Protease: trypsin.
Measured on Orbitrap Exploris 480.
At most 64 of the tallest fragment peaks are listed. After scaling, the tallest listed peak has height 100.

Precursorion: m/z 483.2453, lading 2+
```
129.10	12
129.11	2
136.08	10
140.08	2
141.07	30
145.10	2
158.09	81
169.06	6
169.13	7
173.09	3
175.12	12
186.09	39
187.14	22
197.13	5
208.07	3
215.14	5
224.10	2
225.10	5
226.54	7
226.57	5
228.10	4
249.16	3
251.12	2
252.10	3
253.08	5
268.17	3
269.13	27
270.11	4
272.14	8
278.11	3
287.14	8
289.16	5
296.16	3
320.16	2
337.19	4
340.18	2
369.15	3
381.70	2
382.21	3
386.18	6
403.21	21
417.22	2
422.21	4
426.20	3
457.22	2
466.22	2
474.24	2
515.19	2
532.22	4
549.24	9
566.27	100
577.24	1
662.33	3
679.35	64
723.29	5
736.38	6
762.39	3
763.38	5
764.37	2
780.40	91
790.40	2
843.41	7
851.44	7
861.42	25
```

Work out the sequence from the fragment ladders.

Precursor (2+) at m/z 483.2453: neutral mass 964.476 Da.

The y series goes from the C-terminus, and its starting value is water plus a proton (19.018):
y1 175.12: +156.10 = R
y2 289.16: +114.04 = N
y3 403.21: +114.05 = N
y4 566.27: +163.06 = Y
y5 679.35: +113.08 = L/I
y6 780.40: +101.05 = T
y7 851.44: +71.04 = A
Subtract the last y ion from the whole peptide (MH+): 114.04 = N

For the b series, read from the N-terminus and start from a proton (1.007):
b2 186.09: +185.08 = a gap that may be A + N, or G + Q (this step gives no order)
b3 287.14: +101.05 = T

Sequence matched: NATIYNNR (theoretical mass 964.473 Da). Caveat: nothing in these steps tells L from I.

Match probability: 0.99
What each peak is:
129.11 imm. R
136.08 imm. Y
145.10 int(AT-CO)
158.09 a(2)
169.06 b(2)-NH3
173.09 int(AT)
175.12 y(1)
186.09 b(2)
187.14 int(TI-CO)
197.13 int(TI-H2O)
215.14 int(TI)
269.13 b(3)-H2O
270.11 b(3)-NH3
272.14 y(2)-NH3
278.11 int(YN)
287.14 b(3)
289.16 y(2)
340.18 y(5)++
382.21 b(4)-H2O
386.18 y(3)-NH3
403.21 y(3)
474.24 precursor-H2O++
549.24 y(4)-NH3
566.27 y(4)
662.33 y(5)-NH3
679.35 y(5)
762.39 y(6)-H2O
763.38 y(6)-NH3
780.40 y(6)
851.44 y(7)